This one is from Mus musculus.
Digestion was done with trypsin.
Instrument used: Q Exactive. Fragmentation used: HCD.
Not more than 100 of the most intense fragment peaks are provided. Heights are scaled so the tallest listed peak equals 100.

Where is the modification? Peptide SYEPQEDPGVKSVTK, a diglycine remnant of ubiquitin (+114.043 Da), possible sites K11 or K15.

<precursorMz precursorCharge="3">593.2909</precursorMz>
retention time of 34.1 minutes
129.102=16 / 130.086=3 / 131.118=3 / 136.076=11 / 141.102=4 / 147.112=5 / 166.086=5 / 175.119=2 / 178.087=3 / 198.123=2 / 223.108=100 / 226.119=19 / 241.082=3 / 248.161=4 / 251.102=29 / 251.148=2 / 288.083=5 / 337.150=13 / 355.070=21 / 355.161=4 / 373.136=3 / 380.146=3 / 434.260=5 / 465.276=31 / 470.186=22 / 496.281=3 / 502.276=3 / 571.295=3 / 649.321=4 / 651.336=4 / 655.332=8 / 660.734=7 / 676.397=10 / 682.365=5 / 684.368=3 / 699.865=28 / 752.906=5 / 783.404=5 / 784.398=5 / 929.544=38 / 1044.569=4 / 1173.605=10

K11 fits y1 at 147.112, y2 at 248.161 and y4 at 434.260; the alternative, K15, fails to. It sits on K11: SYEPQEDPGVK(+114.04)SVTK.

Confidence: confident, 99%
Peaks accounted for: 129.102 -> y1-H2O | 130.086 -> y1-NH3 | 136.076 -> Y immonium | 147.112 -> y1 | 198.123 -> internal PQ-CO | 223.108 -> a2 | 226.119 -> internal PQ | 248.161 -> y2 | 251.102 -> b2 | 337.150 -> internal EPQ-H2O | 355.161 -> internal EPQ | 373.136 -> internal QED | 380.146 -> b3 | 434.260 -> y4 | 465.276 -> y8++ | 470.186 -> internal PQED | 651.336 -> y11++ | 676.397 -> y5 | 699.865 -> y12++ | 929.544 -> y8 | 1044.569 -> y9 | 1173.605 -> y10